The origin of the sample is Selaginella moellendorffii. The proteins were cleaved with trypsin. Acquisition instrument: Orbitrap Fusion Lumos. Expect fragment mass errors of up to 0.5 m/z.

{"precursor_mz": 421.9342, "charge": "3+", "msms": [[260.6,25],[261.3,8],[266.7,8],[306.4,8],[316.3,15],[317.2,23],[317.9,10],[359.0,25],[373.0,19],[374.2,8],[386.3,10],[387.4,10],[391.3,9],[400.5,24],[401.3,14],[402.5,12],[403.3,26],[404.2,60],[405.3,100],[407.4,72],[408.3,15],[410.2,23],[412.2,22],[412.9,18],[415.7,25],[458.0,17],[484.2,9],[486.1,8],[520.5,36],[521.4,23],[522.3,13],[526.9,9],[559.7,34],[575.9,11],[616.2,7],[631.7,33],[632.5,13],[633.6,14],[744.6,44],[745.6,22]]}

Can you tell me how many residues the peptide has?
11 residues in total.

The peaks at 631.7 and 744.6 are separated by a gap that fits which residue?
With a residue mass of 113.1, leucine or isoleucine (L/I) matches the gap of 112.9.

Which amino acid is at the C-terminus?
K, that is, lysine.

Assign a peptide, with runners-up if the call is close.
1. LVHPLALLLM(ox)K (0.99)

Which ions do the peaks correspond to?
316.3 -> b6++; 373.0 -> b7++; 407.4 -> y3; 408.3 -> y3 isotope; 458.0 -> y8++; 486.1 -> b9++; 520.5 -> y4; 559.7 -> b10++; 575.9 -> y10++; 631.7 -> b6; 632.5 -> b6 isotope; 633.6 -> y5; 744.6 -> b7; 745.6 -> b7 isotope

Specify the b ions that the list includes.
b6, b7, b9 and b10.

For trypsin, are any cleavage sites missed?
The peptide contains none.

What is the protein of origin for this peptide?
Adenylyl cyclase-associated protein (SELMODRAFT_175612, D8RZC6), residues 114 to 124 (other genes whose proteins hold it: 1).